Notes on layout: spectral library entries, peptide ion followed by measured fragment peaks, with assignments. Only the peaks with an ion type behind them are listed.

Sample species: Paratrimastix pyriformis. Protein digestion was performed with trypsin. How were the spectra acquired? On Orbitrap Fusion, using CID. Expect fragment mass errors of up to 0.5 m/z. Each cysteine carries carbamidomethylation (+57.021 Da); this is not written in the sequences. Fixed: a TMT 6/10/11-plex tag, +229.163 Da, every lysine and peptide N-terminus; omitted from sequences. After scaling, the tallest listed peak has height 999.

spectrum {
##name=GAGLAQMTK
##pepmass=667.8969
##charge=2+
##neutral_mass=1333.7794
"m/z","Height","annotation"
"807.53","999","y5"
"659.11","828","p-H2O^2+"
"528.38","812","b4"
"977.78","708","y7"
"727.38","669","b6"
"599.40","648","b5"
"608.38","595","y3"
"736.54","589","y4"
"477.38","576","y2"
"376.35","470","y1"
"858.65","463","b7"
"415.29","450","b3"
"959.70","382","b8"
"358.32","266","b2"
"1048.83","230","y8"
"287.31","198","b1"
"920.70","189","y6"
"330.40","187","a2"
"719.48","160","y4-NH3"
"571.42","96","a5"
"699.55","85","a6"
"718.36","77","y4-H2O"
"830.48","71","a7"
"259.29","66","a1"
"529.43","48","b4 M+1"
"609.27","44","y3 M+1"
"931.57","40","a8"
"941.50","37","b8-H2O"
"387.29","35","a3"
"459.34","27","y2-H2O"
"478.39","25","y2 M+1"
"581.30","25","b5-H2O"
}
How sure: secure